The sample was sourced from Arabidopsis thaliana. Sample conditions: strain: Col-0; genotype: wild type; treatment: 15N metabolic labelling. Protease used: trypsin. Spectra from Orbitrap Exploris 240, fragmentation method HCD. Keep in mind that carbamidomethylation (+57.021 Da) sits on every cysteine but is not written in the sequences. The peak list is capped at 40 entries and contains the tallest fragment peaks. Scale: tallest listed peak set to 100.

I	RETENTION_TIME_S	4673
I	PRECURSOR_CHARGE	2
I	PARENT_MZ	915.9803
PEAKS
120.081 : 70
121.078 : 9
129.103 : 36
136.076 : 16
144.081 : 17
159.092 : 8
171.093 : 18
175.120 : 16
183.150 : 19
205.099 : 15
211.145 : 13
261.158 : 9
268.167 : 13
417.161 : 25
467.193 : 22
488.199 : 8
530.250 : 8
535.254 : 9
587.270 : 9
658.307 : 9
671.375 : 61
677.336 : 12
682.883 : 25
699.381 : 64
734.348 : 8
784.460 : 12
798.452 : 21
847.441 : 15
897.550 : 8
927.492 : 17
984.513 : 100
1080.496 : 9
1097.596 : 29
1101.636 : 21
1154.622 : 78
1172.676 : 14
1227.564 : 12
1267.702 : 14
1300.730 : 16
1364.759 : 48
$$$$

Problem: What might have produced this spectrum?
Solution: FGFDPLGLGEVPANLER (99%)

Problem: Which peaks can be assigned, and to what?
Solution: 984.513: y(9), 1154.622: y(11), 120.081: immonium F, 699.381: y(6), 1364.759: y(13), 1097.596: y(10), 682.883: y(13)^2+, 467.193: b(4), 798.452: y(7), 183.150: internal PL-28, 927.492: y(8), 175.120: y(1), 847.441: b(8), 205.099: b(2), 1267.702: y(12), 211.145: internal PL, 268.167: internal PLG, 677.336: b(6), 734.348: b(7)

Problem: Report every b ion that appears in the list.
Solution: b2, b4, b6, b7 and b8.